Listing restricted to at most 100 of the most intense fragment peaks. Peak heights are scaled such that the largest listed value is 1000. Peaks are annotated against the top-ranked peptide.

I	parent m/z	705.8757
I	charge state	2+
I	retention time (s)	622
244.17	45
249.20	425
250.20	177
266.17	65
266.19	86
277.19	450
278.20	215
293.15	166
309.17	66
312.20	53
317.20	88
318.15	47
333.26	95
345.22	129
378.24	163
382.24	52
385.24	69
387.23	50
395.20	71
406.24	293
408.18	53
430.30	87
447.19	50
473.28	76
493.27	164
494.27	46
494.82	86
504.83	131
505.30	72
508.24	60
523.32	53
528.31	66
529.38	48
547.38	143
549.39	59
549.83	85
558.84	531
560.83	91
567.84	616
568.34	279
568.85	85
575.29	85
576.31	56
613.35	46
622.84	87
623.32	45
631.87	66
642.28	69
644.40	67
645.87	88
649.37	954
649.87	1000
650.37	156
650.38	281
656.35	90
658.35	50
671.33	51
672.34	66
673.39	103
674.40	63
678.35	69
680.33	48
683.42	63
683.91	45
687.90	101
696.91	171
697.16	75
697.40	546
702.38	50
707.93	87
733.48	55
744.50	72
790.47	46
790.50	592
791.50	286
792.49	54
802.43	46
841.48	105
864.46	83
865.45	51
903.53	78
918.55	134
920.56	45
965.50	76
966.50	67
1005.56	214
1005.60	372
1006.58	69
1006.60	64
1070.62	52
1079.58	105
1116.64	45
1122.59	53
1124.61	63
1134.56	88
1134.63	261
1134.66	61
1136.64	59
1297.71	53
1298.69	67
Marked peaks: 649.37 (y11²⁺), 567.84 (y10²⁺), 790.50 (y7), 558.84 (y10-H2O²⁺), 277.19 (b2), 249.20 (a2), 1005.60 (y9), 406.24 (b3), 791.50 (y7 13C), 1134.63 (y10), 696.91 (parent-H2O²⁺), 493.27 (b4), 378.24 (a3), 547.38 (y5), 918.55 (y8), 333.26 (y3), 864.46 (b7), 965.50 (b8), 678.35 (b6), 1006.58 (y9 13C), 733.48 (y6), 1297.71 (y11), 865.45 (b7 13C), 494.27 (b4 13C), 1116.64 (y10-H2O)
Proposed sequence: IYESQGK(+58.01)TLSVK (0.75)
Neutral mass: 1409.737 Da

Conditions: The analysed material came from Saccharomyces cerevisiae. Experimental condition: strain: BY4741; material: isolated vacuoles; genotype: vps35 deletion; time: stationary phase. The digest was prepared with trypsin. The fragment scans are low resolution (about ±0.5 m/z).